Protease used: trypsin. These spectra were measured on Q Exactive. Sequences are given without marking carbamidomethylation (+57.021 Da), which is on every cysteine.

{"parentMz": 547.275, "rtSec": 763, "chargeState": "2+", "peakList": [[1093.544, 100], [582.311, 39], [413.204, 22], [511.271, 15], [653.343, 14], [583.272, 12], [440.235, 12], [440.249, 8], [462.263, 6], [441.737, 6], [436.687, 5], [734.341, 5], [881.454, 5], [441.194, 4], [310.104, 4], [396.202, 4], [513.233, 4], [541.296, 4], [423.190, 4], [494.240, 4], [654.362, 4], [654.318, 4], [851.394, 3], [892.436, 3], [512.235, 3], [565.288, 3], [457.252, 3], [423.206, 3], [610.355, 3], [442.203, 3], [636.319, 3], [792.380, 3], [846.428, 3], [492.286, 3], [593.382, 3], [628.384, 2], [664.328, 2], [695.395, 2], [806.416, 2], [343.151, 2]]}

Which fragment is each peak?
b3-H2O = 310.10, a4 = 413.20, b4-H2O = 423.19, y3-NH3 = 423.21, y3 = 440.24, b4 = 441.19, y4-NH3 = 494.24, y4 = 511.27, b5 = 512.24, y5-NH3 = 565.29, y5 = 582.31, b6 = 583.27, y6-NH3 = 636.32, y6 = 653.34, b7 = 654.32, y8 = 881.45

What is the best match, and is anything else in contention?
1) (pyro)-QTDLAAAHQR 0.99

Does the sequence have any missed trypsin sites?
It has none.